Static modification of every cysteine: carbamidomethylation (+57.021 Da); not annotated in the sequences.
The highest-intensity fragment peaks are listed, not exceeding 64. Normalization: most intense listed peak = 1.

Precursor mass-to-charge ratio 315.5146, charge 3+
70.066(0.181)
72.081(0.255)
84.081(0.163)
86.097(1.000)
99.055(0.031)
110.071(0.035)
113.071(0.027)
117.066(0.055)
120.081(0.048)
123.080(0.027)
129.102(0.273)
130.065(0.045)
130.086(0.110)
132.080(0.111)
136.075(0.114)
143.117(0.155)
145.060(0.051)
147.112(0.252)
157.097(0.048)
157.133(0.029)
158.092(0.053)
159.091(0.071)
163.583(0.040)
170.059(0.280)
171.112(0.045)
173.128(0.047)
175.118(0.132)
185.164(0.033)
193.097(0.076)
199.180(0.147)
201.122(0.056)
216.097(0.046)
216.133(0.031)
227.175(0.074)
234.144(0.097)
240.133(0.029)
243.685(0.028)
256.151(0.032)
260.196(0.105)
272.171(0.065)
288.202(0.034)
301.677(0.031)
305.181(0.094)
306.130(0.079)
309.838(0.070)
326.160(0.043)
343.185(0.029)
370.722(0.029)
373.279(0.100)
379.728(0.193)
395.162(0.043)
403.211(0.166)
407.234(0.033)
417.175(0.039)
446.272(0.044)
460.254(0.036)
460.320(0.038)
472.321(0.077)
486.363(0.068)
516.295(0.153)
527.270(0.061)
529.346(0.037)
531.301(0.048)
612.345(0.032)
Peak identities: 70.07 = immonium P, 84.08 = immonium K-NH3, 86.10 = immonium L/I, 129.10 = y1-H2O, 130.09 = y1-NH3, 147.11 = y1, 159.09 = immonium W, 163.58 = b2-NH3++, 201.12 = y4-NH3++, 216.13 = y2-H2O, 234.14 = y2, 301.68 = y6++, 305.18 = y3, 309.84 = precursor-NH3+++, 326.16 = b2-NH3, 343.19 = b2, 370.72 = y7-H2O++, 379.73 = y7++, 527.27 = b4
Candidate: WRPSLASK
ID confidence: 0.99
Modified residues: none; Formula: C43H69N13O11; Precursor error: -2.1 ppm; Bond coverage: 6 of 7; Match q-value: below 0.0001; Neutral mass: 943.522 Da

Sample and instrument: Experimental condition: organism: Synechococcus; treatment: cyanophage infection. The peptides result from digestion with trypsin. The instrument in this experiment was Q Exactive; ions were fragmented by HCD.